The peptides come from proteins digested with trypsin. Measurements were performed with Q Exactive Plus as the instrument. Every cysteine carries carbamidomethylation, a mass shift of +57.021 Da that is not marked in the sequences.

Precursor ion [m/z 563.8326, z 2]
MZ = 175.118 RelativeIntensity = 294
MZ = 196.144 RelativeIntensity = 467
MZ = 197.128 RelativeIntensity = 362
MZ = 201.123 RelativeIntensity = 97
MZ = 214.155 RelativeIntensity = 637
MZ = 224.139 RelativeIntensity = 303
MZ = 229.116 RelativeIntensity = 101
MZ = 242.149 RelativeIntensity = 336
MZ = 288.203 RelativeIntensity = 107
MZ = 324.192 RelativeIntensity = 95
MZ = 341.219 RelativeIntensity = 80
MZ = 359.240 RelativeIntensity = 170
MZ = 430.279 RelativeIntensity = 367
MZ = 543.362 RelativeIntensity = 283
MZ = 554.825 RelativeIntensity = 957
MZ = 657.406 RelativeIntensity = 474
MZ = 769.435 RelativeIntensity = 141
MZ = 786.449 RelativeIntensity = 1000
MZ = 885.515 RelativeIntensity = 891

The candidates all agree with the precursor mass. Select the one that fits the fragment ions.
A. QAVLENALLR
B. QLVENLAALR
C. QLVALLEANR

B, sequence QLVENLAALR. Ion matches (b and y): 2 for A, 10 for B and 5 for C.

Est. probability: 0.99
Explained peaks:
mz,ion
175.12,y1+
288.20,y2+
359.24,y3+
430.28,y4+
543.36,y5+
657.41,y6+
786.45,y7+
885.52,y8+
242.15,b2+
341.22,b3+
224.14,b2-H2O+
324.19,b3-NH3+
214.16,a2+
554.83,parent-H2O++
201.12,int. VE-CO
229.12,int. VE